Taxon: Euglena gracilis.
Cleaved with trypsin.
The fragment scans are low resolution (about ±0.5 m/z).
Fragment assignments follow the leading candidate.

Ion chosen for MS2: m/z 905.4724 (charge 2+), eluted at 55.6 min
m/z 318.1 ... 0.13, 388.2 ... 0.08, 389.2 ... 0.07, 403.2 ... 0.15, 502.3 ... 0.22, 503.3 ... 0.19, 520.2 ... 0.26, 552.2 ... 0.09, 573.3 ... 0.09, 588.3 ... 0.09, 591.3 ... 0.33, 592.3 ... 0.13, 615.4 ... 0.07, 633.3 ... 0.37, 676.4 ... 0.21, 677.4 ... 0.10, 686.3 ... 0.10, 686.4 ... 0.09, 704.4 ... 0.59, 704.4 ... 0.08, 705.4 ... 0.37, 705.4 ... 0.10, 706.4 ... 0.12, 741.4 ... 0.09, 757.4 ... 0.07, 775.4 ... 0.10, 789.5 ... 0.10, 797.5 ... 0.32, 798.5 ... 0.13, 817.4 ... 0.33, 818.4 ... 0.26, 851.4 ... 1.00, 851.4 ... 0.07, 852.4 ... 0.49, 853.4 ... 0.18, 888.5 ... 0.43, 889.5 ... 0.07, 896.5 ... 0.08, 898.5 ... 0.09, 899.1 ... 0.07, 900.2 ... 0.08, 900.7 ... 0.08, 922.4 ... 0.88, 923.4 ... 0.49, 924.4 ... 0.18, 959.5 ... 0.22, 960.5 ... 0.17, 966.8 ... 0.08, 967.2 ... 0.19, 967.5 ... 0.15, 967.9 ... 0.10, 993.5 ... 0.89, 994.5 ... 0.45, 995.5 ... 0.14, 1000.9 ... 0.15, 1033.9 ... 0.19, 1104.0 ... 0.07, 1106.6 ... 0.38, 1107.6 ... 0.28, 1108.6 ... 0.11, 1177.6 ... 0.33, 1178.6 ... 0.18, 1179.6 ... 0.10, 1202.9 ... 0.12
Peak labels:
851.4	y_6
922.4	y_7 +A
993.5	y_8 +A
1106.6	y_9 +I
1177.6	y_10 +A
318.1	b_3 +LGF
502.3	b_5 +IA
633.3	b_6 +M
704.4	b_7 +A
817.4	b_8 +I
888.5	b_9 +A
959.5	b_10 +A
615.4	b_6-H2O
686.3	b_7-H2O
403.2	a_4
676.4	a_7
789.5	a_8
896.5	precursor-H2O++
889.5	b_9 13C
923.4	y_7 13C
994.5	y_8 13C
1107.6	y_9 13C
1178.6	y_10 13C
Peptide call: LGFIAMAIAAPTEYWR
Certainty: 90%
Could also be: none close
Modifications: none
Bond coverage: 7 of 15
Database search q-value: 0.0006
Neutral mass: 1808.930 Da